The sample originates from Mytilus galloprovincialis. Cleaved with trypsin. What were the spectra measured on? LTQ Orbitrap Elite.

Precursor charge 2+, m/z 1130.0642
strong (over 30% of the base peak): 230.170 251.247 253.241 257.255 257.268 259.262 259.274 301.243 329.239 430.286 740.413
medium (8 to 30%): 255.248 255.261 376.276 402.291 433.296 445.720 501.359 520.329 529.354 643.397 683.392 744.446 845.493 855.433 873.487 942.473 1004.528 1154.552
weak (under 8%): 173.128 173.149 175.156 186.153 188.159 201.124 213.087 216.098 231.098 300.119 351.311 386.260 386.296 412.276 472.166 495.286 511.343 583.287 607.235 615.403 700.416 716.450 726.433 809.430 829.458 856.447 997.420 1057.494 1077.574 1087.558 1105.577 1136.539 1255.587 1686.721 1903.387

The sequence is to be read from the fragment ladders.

The 2+ precursor at m/z 1130.0642 corresponds to a neutral mass of 2258.114 Da.

Stepping through the y ions from the C-terminus, beginning from water plus a proton (19.018):
y1 376.276: +357.258 = K(+229.16)
y2 433.296: +57.020 = G
y3 520.329: +87.033 = S
y4 683.392: +163.063 = Y
y5 740.413: +57.021 = G
y6 855.433: +115.020 = possibly D
y7 942.473: +87.040 = S
y8 1057.494: +115.021 = D
y9 1154.552: +97.058 = P
Beyond the last y ion, up to the whole peptide (MH+): 1104.57 = an unresolved gap

b ions, from the N-terminus, starting at a proton (1.007):
b1 329.239: +328.232 = V with the terminal +229.16
b2 430.286: +101.047 = T
b3 529.354: +99.068 = V
b4 643.397: +114.043 = N
b5 744.446: +101.049 = T
b6 873.487: +129.041 = E
b7 1004.528: +131.041 = M
b8 1105.577: +101.049 = T

Result: (tmt)-VTVNTEMTPDS{115.020}GYSGK(tmt), incomplete where a mass is shown.

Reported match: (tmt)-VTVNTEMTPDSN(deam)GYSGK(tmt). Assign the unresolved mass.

N(deam) weighs 115.027, for the gap of 115.020.
Its calculated mass is 2258.114 Da, and the precursor gives 2258.114.

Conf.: confident, 99%
Peak annotations:
ion	m/z
whole tag	230.170
y(5)+	740.413
b(2)+	430.286
b(1)+	329.239
a(1)+	301.243
b(6)+	873.487
y(9)+	1154.552
b(4)+	643.397
y(3)+	520.329
y(7)+	942.473
y(2)+	433.296
b(3)+	529.354
y(1)+	376.276
b(7)+	1004.528
y(6)+	855.433
a(3)+	501.359
y(4)+	683.392
a(6)+	845.493
b(5)+	744.446
a(2)+	402.291
b(8)+	1105.577
b(2)-H2O+	412.276
internal NT	216.098
a(5)+	716.450
a(4)+	615.403
a(8)+	1077.574
b(3)-H2O+	511.343
internal PD	213.087
internal PDS	300.119
y(9)-H2O+	1136.539
internal TV-CO	173.128
b(5)-H2O+	726.433
internal TV	201.124
internal TE	231.098
b(8)-H2O+	1087.558
internal PDSN(deam)G	472.166
y(8)+	1057.494